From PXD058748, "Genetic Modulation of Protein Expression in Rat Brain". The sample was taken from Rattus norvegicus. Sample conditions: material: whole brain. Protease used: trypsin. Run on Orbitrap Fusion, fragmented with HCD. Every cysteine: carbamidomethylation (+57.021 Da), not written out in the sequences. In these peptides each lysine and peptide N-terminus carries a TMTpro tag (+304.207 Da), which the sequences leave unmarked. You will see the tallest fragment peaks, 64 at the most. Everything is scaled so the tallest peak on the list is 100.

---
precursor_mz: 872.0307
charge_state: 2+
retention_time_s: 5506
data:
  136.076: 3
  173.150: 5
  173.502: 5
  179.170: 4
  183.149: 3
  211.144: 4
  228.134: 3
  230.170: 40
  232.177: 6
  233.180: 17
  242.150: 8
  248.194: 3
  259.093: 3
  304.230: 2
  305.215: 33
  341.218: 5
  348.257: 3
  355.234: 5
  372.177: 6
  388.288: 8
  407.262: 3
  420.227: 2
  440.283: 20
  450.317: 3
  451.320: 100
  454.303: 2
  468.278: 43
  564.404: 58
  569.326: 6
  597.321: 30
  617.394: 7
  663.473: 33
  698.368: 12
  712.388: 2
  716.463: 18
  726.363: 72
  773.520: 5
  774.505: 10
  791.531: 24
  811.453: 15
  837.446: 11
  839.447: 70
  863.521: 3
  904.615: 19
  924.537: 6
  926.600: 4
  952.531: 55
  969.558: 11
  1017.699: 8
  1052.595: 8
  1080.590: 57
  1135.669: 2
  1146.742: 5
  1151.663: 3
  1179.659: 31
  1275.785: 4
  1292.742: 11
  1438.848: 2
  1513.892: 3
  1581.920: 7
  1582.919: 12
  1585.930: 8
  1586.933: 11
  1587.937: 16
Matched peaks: 136.08 [imm(Y)], 228.13 [int. QV], 242.15 [int. LQ], 259.09 [int. EE], 305.22 [tag ion], 341.22 [int. LQV], 355.23 [int. LLQ], 372.18 [int. EEL], 440.28 [a1], 451.32 [y1], 454.30 [int. LLQV], 468.28 [b1], 564.40 [y2], 569.33 [a2], 597.32 [b2], 663.47 [y3], 698.37 [a3], 726.36 [b3], 773.52 [y4-18], 774.51 [y4-17], 791.53 [y4], 811.45 [a4], 839.45 [b4], 863.52 [parent-17(2+)], 904.62 [y5], 924.54 [a5], 952.53 [b5], 1017.70 [y6], 1052.60 [a6], 1080.59 [b6], 1146.74 [y7], 1151.66 [a7], 1179.66 [b7], 1275.79 [y8], 1292.74 [b8]
Shortlist:
* YEELLQVIK [near certain, 99%]
Formula: C69[13C]14H137N13[15N]4O22
Theoretical neutral mass: 1742.0475 Da
Protein's organism: Rattus norvegicus
Observed mass: 1742.047 Da